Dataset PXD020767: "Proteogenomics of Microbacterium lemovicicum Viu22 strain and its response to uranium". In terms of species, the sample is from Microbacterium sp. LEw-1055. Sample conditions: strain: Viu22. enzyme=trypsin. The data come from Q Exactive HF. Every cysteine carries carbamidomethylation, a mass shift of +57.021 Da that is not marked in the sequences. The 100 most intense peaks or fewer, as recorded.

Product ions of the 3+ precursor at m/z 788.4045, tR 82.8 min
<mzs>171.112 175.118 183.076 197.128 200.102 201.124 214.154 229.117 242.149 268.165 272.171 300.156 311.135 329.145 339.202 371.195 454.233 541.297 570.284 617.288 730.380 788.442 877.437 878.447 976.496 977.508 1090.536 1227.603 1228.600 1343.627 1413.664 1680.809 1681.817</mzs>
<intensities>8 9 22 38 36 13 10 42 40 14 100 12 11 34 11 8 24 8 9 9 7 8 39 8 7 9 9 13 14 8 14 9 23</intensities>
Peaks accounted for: 175.118 is y1 +R; 272.171 is y2 +P; 617.288 is y5 +ESE; 730.380 is y6 +L; 877.437 is y7 +F; 976.496 is y8 +V; 1090.536 is y9 +N; 1227.603 is y10 +H; 1413.664 is y12 +AD; 1680.809 is y15 +PGI; 242.149 is b3 +AAV; 371.195 is b4 +E; 570.284 is b6 +AQ; 214.154 is a3; 171.112 is internal AV; 200.102 is internal AQ; 201.124 is internal VE-CO; 229.117 is internal VE; 268.165 is internal LPG; 300.156 is internal AVE; 311.135 is internal EAQ-H2O; 329.145 is internal EAQ; 339.202 is internal QLP; 878.447 is y7 isotope; 1228.600 is y10 isotope
Proposed peptides:
1. AAVEAQLPGIADHNVFLESEPR [confident]
PTMs: none
Chemical formula: C104H163N29O34
Measured neutral mass: 2362.192 Da
Order not shown by the fragments: A1-V3, A5-Q6, P8-I10, A11-D12, E18-E20